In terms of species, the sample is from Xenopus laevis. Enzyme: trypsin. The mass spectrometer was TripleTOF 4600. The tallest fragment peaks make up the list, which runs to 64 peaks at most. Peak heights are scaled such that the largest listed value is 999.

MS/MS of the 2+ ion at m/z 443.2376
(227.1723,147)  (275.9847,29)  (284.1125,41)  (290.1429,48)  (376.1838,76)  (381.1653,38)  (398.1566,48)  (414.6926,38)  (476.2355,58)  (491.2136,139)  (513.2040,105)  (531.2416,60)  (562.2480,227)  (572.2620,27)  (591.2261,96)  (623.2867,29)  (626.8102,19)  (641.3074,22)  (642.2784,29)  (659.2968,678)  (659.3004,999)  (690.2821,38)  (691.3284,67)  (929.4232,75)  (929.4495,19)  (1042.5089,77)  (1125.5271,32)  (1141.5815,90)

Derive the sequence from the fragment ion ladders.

The precursor at m/z 443.2376 with charge 2+ has a neutral mass of 884.461 Da.

y fragments, read from the C-terminus, starting with one water and one proton (19.018):
y? 376.1838: +357.1660 = an open gap
y? 491.2136: +115.0298 = D
y? 562.2480: +71.0344 = A
y? 659.3004: +97.0524 = P
Last y -> MH+ (whole peptide): 226.17 = a gap consistent with L/I + L/I

The steps fix [226.17]PAD[357.1660], where a mass stands for residues that they leave open.

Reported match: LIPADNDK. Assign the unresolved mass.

LI accounts for the 226.17 gap (calc. 226.168).
NDK accounts for the 357.1660 gap (calc. 357.165).
Its calculated mass is 884.460 Da, and the precursor gives 884.461.

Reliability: 0.99
Fragment annotation:
376.18	y3
491.21	y4
562.25	y5
642.28	y6-NH3
659.30	y6